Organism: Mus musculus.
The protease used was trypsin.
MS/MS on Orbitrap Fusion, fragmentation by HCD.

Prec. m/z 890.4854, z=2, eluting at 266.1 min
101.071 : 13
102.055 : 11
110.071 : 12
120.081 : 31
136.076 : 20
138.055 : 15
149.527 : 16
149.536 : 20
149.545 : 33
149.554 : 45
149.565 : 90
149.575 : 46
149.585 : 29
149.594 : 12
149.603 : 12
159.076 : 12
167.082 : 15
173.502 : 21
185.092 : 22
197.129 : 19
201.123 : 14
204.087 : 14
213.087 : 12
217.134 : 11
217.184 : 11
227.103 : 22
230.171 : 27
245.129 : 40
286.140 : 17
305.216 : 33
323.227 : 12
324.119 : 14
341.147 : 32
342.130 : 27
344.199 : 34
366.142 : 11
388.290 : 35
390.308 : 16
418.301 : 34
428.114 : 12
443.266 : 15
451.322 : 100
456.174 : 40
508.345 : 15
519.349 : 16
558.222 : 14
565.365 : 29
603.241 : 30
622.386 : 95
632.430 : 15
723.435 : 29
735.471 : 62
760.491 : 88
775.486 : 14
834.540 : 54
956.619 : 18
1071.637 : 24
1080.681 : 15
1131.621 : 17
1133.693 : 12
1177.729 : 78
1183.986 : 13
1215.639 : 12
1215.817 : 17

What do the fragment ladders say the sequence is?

The neutral mass is 1778.956 Da for the 2+ precursor at m/z 890.4854.

y ladder, starting at 19.018 for water plus a proton, read from the C-terminus:
y1 451.322: +432.304 = K(+304.21)
y2 565.365: +114.043 = N
y3 622.386: +57.021 = G
y4 735.471: +113.085 = L/I
y5 834.540: +99.069 = V
y7 1080.681: +246.141 = possibly F + V
y8 1177.729: +97.048 = P
Remaining mass between the last y ion and MH+: 602.23 = residues left unassigned

b series, N-terminal end first, starting from the mass of a proton (1.007):
b2 213.087: +212.080 = possibly D + P
b3 342.130: +129.043 = E
b4 456.174: +114.044 = N
b5 603.241: +147.067 = F

So far the sequence reads [gap 212.080]ENFP[gap 246.141]VLGNK(tmtpro), with masses in place of the unread parts. L = Leu or Ile.

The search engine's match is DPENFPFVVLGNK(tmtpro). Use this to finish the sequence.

212.080: DP, 212.080 by calculation
246.141: FV, 246.137 by calculation
Its calculated mass is 1778.953 Da, and the precursor gives 1778.956.

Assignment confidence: confident, 99%
Assigned peaks:
immonium E: 102.055
immonium F: 120.081
a2: 185.092
b2: 213.087
intact tag: 305.216
b3-H2O: 324.119
int(PEN): 341.147
b3: 342.130
int(PFV): 344.199
int(PFVV): 443.266
y1: 451.322
b4: 456.174
y2: 565.365
b5: 603.241
y3: 622.386
y4: 735.471
y5: 834.540
y7: 1080.681
y8: 1177.729